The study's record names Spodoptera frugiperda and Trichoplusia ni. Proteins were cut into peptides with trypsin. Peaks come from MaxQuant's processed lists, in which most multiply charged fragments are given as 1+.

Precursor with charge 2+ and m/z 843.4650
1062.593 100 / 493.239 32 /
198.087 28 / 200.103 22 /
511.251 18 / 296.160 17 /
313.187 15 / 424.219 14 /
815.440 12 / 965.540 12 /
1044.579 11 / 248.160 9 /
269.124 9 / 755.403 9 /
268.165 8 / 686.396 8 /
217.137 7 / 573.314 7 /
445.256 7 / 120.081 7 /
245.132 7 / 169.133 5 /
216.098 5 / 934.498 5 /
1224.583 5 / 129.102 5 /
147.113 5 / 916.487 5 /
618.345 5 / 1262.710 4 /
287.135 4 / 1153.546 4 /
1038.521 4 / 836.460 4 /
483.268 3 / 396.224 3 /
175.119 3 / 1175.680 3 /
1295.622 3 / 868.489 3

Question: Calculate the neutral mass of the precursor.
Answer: With 1.00728 as the proton mass, (m/z − 1.00728) × 2 = 1684.915 Da.

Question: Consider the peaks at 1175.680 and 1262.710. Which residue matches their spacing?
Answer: gap=87.030; residue=serine (S); residue mass=87.032

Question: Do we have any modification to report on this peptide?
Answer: Yes: cyclisation to pyroglutamate on the N-terminus.

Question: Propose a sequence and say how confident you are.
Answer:
  (pyro)-QLAQSLPPLHQLETK, almost certain

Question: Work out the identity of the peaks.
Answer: y1+ at 147.113 | y2+ at 248.160 | y5+ at 618.345 | y6+ at 755.403 | y7+ at 868.489 | y8+ at 965.540 | y9+ at 1062.593 | y10+ at 1175.680 | y11+ at 1262.710 | b3+ at 296.160 | b4+ at 424.219 | b5+ at 511.251 | y1-H2O+ at 129.102 | y9-H2O+ at 1044.579 | b5-H2O+ at 493.239 | a3+ at 268.165 | a4+ at 396.224 | int. QS-H2O at 198.087 | int. AQ at 200.103 | int. QS at 216.098 | int. AQS-H2O at 269.124 | int. AQS at 287.135 | int. LAQ at 313.187 | int. PPLH at 445.256 | int. PPLHQ at 573.314 | int. PPLHQL at 686.396

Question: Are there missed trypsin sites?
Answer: Count: 0.